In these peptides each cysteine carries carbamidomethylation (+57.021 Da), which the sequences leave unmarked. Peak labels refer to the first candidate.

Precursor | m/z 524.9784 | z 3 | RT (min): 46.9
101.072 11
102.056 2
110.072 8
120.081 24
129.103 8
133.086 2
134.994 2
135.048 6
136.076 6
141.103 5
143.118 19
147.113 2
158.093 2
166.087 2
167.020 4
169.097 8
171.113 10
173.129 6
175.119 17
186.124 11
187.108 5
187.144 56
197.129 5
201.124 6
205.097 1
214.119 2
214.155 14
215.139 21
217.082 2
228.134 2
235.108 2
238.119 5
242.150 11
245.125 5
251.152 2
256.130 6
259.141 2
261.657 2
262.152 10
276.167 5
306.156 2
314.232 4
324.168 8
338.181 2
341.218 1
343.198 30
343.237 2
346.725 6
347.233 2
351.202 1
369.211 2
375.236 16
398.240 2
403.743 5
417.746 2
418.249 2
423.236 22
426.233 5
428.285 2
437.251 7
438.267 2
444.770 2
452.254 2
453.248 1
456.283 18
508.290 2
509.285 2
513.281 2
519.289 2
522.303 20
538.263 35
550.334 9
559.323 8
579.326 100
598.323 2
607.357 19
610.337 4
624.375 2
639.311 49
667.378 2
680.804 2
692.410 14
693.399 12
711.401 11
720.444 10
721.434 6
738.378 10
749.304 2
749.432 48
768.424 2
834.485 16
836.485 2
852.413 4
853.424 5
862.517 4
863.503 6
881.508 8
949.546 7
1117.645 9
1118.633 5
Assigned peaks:
* 175.119 = y1
* 262.152 = y2
* 375.236 = y3
* 522.303 = y4
* 261.657 = y4(2+)
* 579.326 = y5
* 692.410 = y6
* 749.432 = y7
* 862.517 = y8
* 949.546 = y9
* 1117.645 = y11
* 559.323 = y11(2+)
* 215.139 = b2
* 343.198 = b3
* 456.283 = b4
* 624.375 = b6
* 711.401 = b7
* 881.508 = b9
* 158.093 = y1-NH3
* 245.125 = y2-NH3
* 197.129 = b2-H2O
* 693.399 = b7-H2O
* 863.503 = b9-H2O
* 187.144 = a2
* 428.285 = a4
* 141.103 = int. PA-CO
* 143.118 = int. LG-CO
* 169.097 = int. PA
* 171.113 = int. LG
* 173.129 = int. SL-CO
* 201.124 = int. SL
* 205.097 = int. GF
* 214.155 = int. IQ-CO
* 228.134 = int. GLG
* 238.119 = int. PAS-H2O
* 242.150 = int. IQ
* 256.130 = int. PAS
* 341.218 = int. LGLG
* 369.211 = int. IPAS
* 426.233 = int. PASLG
* 101.072 = imm. Q
* 120.081 = imm. F
Assignment: TIQIPASLGLGFISR - 99%
PTMs: none
Theoretical neutral mass: 1571.9035 Da
Share of listed intensity explained: 63%
Protein match: Unconventional myosin-Va (MYO5A, Q9Y4I1)
Residues: 1840-1854
Precursor neutral mass: 1571.913 Da
Order not fixed by the main ion series: T1-I2, P5-A6

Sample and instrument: The sample material stems from Homo sapiens. The sample: strain: HUVEC; material: endothelial cell lysate immunoprecipitate; treatment: untreated; time: 0 min; method: nanoLC-MS/MS Q Exactive, label-free DDA. Fragmentation | HCD.